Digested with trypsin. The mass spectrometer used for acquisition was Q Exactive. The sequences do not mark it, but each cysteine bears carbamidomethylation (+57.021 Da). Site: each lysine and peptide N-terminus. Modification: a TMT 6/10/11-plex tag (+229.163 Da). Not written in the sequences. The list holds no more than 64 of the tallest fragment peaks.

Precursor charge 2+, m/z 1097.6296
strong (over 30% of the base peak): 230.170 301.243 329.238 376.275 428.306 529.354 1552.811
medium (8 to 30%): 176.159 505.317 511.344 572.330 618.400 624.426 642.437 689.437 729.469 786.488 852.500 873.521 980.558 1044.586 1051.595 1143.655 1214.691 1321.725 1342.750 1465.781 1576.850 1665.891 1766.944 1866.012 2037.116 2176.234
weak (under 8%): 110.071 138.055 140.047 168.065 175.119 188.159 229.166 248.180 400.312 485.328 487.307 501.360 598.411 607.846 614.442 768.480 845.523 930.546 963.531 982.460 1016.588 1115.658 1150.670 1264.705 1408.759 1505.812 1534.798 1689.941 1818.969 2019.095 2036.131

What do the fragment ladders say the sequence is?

Neutral mass 2193.245 Da (precursor m/z 1097.6296, 2+).

Stepping through the y ions from the C-terminus, beginning from water plus a proton (19.018):
y1 376.275: +357.257 = K(+229.16)
y2 505.317: +129.042 = E
y3 618.400: +113.083 = L/I
y4 689.437: +71.037 = A
y5 852.500: +163.063 = Y
y6 980.558: +128.058 = Q
y7 1051.595: +71.037 = A
y8 1150.670: +99.075 = V
y9 1264.705: +114.035 = N
y10 1321.725: +57.020 = G
y11 1408.759: +87.034 = S
y12 1465.781: +57.022 = G
y13 1552.811: +87.030 = S
y14 1665.891: +113.080 = L/I
y15 1766.944: +101.053 = T
y16 1866.012: +99.068 = V
MH+ minus the last y ion: 328.24 = V with the terminal +229.16

b series, N-terminal residue first, counted from a proton (1.007):
b1 329.238: +328.231 = V with the terminal +229.16
b2 428.306: +99.068 = V
b3 529.354: +101.048 = T
b4 642.437: +113.083 = L/I
b5 729.469: +87.032 = S
b6 786.488: +57.019 = G
b7 873.521: +87.033 = S
b8 930.546: +57.025 = G
b9 1044.586: +114.040 = N
b10 1143.655: +99.069 = V
b11 1214.691: +71.036 = A
b12 1342.750: +128.059 = Q
b13 1505.812: +163.062 = Y
b14 1576.850: +71.038 = A
b15 1689.941: +113.091 = L/I
b16 1818.969: +129.028 = E
Step from the final b ion to the whole peptide (MH+ - H2O): 357.27 = K(+229.16)

Sequence matched: VVTISGSGNVAQYALEK (theoretical mass 2193.241 Da). These steps cannot tell L from I.

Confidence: 99%
Annotated peaks: 230.17 = intact tag; 301.24 = a1; 329.24 = b1; 376.28 = y1; 400.31 = a2; 428.31 = b2; 487.31 = y2-18; 501.36 = a3; 505.32 = y2; 511.34 = b3-18; 529.35 = b3; 614.44 = a4; 618.40 = y3; 624.43 = b4-18; 642.44 = b4; 689.44 = y4; 729.47 = b5; 768.48 = b6-18; 786.49 = b6; 845.52 = a7; 852.50 = y5; 873.52 = b7; 930.55 = b8; 963.53 = y6-17; 980.56 = y6; 1016.59 = a9; 1044.59 = b9; 1051.60 = y7; 1115.66 = a10; 1143.66 = b10; 1150.67 = y8; 1214.69 = b11; 1264.71 = y9; 1321.73 = y10; 1342.75 = b12; 1408.76 = y11; 1465.78 = y12; 1505.81 = b13; 1534.80 = y13-18; 1552.81 = y13; 1576.85 = b14; 1665.89 = y14; 1689.94 = b15; 1766.94 = y15; 1818.97 = b16; 1866.01 = y16